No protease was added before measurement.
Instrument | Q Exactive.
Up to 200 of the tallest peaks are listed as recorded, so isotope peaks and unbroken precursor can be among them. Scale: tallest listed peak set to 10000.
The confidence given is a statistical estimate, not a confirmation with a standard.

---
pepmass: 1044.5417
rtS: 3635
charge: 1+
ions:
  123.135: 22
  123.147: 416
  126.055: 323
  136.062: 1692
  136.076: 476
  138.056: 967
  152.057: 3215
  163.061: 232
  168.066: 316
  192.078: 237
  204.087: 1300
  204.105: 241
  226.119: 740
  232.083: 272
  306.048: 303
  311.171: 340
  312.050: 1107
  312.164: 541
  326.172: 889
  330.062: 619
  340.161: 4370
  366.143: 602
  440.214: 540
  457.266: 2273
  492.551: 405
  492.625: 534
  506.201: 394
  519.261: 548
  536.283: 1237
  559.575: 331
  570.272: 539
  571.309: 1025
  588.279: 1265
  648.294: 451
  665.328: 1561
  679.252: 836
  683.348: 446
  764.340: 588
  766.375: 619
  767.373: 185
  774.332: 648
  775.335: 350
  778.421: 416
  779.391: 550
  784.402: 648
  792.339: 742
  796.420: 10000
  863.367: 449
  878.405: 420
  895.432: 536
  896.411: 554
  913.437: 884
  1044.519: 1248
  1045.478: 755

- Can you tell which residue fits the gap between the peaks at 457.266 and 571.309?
  The peaks are 114.043 apart, matching asparagine (N) with residue mass 114.043.

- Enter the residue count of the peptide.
  9 residues long.

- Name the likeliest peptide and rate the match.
  TFPQNPVEL
Conf.: 0.99

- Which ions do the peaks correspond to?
  457.266 → y4
571.309 → y5
796.420 → y7
588.279 → b5
784.402 → b7
913.437 → b8
779.391 → y7-NH3
570.272 → b5-H2O
895.432 → b8-H2O
896.411 → b8-NH3
311.171 → internal-NPV
326.172 → internal-PVE
340.161 → internal-PQN
440.214 → internal-NPVE
536.283 → internal-PQNPV
665.328 → internal-PQNPVE

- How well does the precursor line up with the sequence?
  Computed m/z 1044.5360, giving +5.4 ppm error.

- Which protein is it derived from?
  Microtubule-actin cross-linking factor 1, isoforms 1/2/3/4/5 (MACF1, Q9UPN3), residues 341 to 349.

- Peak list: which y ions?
  y4, y5 and y7.